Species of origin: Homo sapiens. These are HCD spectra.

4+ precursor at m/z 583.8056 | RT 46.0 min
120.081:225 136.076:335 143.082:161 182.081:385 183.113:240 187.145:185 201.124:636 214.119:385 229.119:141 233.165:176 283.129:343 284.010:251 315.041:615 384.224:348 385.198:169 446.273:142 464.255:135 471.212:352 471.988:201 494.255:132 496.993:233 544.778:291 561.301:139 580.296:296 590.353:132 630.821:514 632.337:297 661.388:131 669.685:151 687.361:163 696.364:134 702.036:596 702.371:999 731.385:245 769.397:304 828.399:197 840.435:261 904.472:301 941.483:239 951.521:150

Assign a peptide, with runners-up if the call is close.
EVPPAHGSALLTATFAHADSALR
Chance of being right: 99%

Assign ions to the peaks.
y21³⁺ isotope: 702.371
a2: 201.124
y21³⁺: 702.036
y12²⁺: 630.821
y7: 769.397
y6: 632.337
y11²⁺: 580.296
y10²⁺: 544.778
y8: 840.435
b10-H2O: 941.483
immonium F: 120.081
b9-H2O: 828.399
y7²⁺: 385.198
y13²⁺: 687.361
y20³⁺: 669.685
y4: 446.273
b2: 229.119
y5: 561.301

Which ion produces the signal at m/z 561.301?
m/z 561.301 is labelled y5, which refers to the last 5 residues (DSALR), charge 1+.

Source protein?
Hairy/enhancer-of-split related with YRPW motif protein 2 (HEY2, Q9UBP5), residues 217 to 239.

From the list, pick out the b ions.
b2.